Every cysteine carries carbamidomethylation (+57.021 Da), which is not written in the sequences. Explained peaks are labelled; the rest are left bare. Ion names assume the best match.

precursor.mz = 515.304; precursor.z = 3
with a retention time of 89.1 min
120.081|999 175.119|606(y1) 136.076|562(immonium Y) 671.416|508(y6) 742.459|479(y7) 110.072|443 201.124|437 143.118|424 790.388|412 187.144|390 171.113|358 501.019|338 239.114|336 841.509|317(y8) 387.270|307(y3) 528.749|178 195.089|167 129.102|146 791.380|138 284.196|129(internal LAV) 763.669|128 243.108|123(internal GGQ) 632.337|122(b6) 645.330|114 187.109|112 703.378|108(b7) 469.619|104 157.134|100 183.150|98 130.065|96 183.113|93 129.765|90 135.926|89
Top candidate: LYGGQLAVAGNIIVR
Certainty: 90%
Close rivals: n/a
Chemical formula: C70H118N20O19
Monoisotopic mass: 1542.8882 Da
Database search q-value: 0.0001
From protein: Large ribosomal subunit protein bL27 (rpmA, A1B9H4)
Protein positions: 25-39
Species: Paracoccus denitrificans

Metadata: Sample organism: Paracoccus denitrificans PD1222. Recorded for this sample: strain: PD1222; material: cells; time: mid-exponential phase; extract: SDS lysate, tryptic peptides (SP3). Proteolysis: trypsin. Acquired on Q Exactive.